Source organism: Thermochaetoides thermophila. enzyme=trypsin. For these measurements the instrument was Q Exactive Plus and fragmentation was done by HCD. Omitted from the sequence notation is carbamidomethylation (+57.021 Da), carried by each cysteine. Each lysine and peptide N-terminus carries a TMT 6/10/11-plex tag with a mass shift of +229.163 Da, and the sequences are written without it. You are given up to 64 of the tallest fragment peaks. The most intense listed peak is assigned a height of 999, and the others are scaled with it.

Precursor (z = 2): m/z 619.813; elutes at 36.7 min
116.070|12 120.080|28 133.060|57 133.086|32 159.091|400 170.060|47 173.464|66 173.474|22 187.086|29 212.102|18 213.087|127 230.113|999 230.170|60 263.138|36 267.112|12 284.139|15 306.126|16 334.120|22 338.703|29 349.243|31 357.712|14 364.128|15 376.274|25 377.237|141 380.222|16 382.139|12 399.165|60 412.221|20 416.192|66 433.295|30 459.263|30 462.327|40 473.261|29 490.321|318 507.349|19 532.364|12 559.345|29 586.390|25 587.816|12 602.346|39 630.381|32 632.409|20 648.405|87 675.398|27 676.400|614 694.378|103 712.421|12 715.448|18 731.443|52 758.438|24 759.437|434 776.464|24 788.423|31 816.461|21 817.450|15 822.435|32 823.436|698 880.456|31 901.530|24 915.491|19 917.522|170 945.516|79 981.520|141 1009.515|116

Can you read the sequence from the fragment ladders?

The precursor sits at m/z 619.813 with charge 2+, so the neutral mass is 1237.611 Da.

y series, read from the C-terminus, starting from water plus a proton (19.018):
y1 133.060: +114.042 = N
y2 230.113: +97.053 = P
y3 416.192: +186.079 = W
Spacing between the final y ion and MH+: 822.43 = a gap, left open

Stepping through the b ions from the N-terminus, beginning from a proton (1.007):
b1 377.237: +376.230 = F with the terminal +229.16
b2 490.321: +113.084 = L/I
b3 676.400: +186.079 = W
b4 823.436: +147.036 = M(+15.99)
b5 1009.515: +186.079 = W
From the final b ion to the whole peptide (MH+ minus water): 211.09 = a mass that would fit N + P

FLWM(ox)WPN, calculated mass 1237.616 Da, is the peptide that was matched. Telling L from I takes more than these masses.

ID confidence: confident
What each peak is:
120.080,F immonium
133.060,y1
159.091,W immonium
212.102,y2-H2O
213.087,y2-NH3
230.113,y2
230.170,intact tag
284.139,int(WP)
306.126,int(WM(ox)-CO)
334.120,int(WM(ox))
349.243,a1
377.237,b1
399.165,y3-NH3
416.192,y3
462.327,a2
490.321,b2
587.816,parent-CH4SO²⁺
648.405,a3
676.400,b3
759.437,b4-CH4SO
823.436,b4
945.516,b5-CH4SO
981.520,a5
1009.515,b5